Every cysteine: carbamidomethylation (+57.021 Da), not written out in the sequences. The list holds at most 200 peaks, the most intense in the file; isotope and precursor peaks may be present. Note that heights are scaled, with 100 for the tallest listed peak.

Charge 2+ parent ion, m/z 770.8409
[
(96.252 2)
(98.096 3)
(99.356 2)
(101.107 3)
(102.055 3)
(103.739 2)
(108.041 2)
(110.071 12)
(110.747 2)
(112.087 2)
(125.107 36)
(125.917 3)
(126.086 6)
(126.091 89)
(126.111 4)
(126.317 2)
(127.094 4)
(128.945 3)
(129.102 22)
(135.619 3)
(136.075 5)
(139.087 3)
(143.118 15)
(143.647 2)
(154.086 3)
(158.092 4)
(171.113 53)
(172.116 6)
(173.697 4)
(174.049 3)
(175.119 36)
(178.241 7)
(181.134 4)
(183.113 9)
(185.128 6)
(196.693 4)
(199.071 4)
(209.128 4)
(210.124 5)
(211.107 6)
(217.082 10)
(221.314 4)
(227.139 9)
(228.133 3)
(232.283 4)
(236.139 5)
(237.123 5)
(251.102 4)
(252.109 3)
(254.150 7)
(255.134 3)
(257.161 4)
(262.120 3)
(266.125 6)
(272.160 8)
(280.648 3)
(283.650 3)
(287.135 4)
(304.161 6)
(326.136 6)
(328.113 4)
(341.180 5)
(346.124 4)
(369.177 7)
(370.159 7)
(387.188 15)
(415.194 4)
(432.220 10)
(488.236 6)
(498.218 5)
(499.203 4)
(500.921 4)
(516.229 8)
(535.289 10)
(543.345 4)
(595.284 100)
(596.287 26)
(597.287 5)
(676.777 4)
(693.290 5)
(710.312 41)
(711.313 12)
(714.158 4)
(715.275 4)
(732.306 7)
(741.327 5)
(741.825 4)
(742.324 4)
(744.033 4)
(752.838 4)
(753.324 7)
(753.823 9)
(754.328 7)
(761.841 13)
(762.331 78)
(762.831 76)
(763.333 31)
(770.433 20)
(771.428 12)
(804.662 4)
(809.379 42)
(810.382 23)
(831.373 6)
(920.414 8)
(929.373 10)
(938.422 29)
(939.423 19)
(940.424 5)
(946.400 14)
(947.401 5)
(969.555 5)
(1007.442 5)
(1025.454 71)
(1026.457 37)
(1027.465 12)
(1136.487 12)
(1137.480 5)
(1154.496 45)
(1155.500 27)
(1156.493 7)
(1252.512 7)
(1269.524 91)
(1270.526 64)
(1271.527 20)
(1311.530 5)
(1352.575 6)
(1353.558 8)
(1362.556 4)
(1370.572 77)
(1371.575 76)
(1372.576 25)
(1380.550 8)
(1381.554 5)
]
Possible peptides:
1. (ac)-KTDESEVDYQER 90%
Modified residues: acetylation on the N-terminus | Calculated mass: 1539.6689 Da | Share of listed intensity explained: 73% | Stretches of unproven order: none
Assigned peaks: imm. K = 101.107; imm. E = 102.055; imm. R-NH3 = 112.087; imm. Y = 136.075; a1 = 143.118; y1-NH3 = 158.092; b1 = 171.113; b1 13C = 172.116; y1 = 175.119; internal TD-H2O = 199.071; internal TD = 217.082; b2-H2O = 254.150; b2-NH3 = 255.134; b2 = 272.160; y2-NH3 = 287.135; y2 = 304.161; internal TDE-H2O = 328.113; internal TDE = 346.124; b3-H2O = 369.177; b3-NH3 = 370.159; b3 = 387.188; y3-NH3 = 415.194; y3 = 432.220; a4 = 488.236; b4-H2O = 498.218; b4-NH3 = 499.203; b4 = 516.229; y4 = 595.284; y4 13C = 596.287; y4 13C2 = 597.287; y5-NH3 = 693.290; y5 = 710.312; y5 13C = 711.313; b6-NH3 = 715.275; b6 = 732.306; precursor-H2O 2+ = 761.841; precursor-NH3 2+ = 762.331; precursor-NH3 2+ 13C = 762.831; precursor-NH3 2+ 13C2 = 763.333; y6 = 809.379; y6 13C = 810.382; b7 = 831.373; y7-H2O = 920.414; b8-NH3 = 929.373; y7 = 938.422; y7 13C = 939.423; y7 13C2 = 940.424; b8 = 946.400; b8 13C = 947.401; y8-H2O = 1007.442; y8 = 1025.454; y8 13C = 1026.457; y8 13C2 = 1027.465; y9-H2O = 1136.487; y9 = 1154.496; y9 13C = 1155.500; y10 = 1269.524; y10 13C = 1270.526; y10 13C2 = 1271.527; y11 = 1370.572; y11 13C = 1371.575; y11 13C2 = 1372.576

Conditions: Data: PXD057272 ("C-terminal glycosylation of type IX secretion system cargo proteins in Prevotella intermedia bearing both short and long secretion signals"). Species sampled: Prevotella intermedia ATCC 25611 = DSM 20706. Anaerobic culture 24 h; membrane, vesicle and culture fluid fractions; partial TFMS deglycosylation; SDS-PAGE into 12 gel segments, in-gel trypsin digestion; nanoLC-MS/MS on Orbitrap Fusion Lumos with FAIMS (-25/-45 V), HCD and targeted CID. Conditions of this sample: strain: ATCC 25611; medium: brain-heart infusion and tryptic soy broth with hemin, vitamin K and cysteine; time: 24 h growth. The peptides come from proteins digested with trypsin. Spectra from Orbitrap Fusion Lumos.